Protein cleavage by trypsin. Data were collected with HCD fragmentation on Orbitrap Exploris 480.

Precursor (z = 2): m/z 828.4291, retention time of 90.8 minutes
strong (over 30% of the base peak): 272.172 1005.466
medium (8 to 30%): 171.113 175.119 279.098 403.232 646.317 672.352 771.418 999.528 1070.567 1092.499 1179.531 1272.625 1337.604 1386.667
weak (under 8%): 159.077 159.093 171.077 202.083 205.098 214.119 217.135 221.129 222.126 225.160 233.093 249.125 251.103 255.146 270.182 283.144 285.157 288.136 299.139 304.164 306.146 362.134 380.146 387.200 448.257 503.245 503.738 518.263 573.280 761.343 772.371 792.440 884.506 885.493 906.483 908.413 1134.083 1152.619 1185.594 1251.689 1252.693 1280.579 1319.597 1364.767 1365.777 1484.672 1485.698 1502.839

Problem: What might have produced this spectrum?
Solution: VAVNSDADIVVWDPR (confidence 90%)

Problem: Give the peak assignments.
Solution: 159.093 is W immonium | 171.113 is b2 | 175.119 is y1 | 202.083 is int(NS) | 214.119 is int(VN) | 255.146 is y2-NH3 | 270.182 is b3 | 272.172 is y2 | 285.157 is int(AVN) | 387.200 is y3 | 573.280 is y4 | 672.352 is y5 | 771.418 is y6 | 884.506 is y7 | 999.528 is y8 | 1070.567 is y9 | 1185.594 is y10 | 1272.625 is y11 | 1386.667 is y12
Likely also present: GIFGTSSPFDQDVER (2+, m/z 827.89): 304.164 is y2 | 403.232 is y3 | 646.317 is y5 | 761.343 is y6 | 908.413 is y7 | 1005.466 is y8 | 1092.499 is y9 | 1179.531 is y10 | 1280.579 is y11 | 1337.604 is y12 | 1484.672 is y13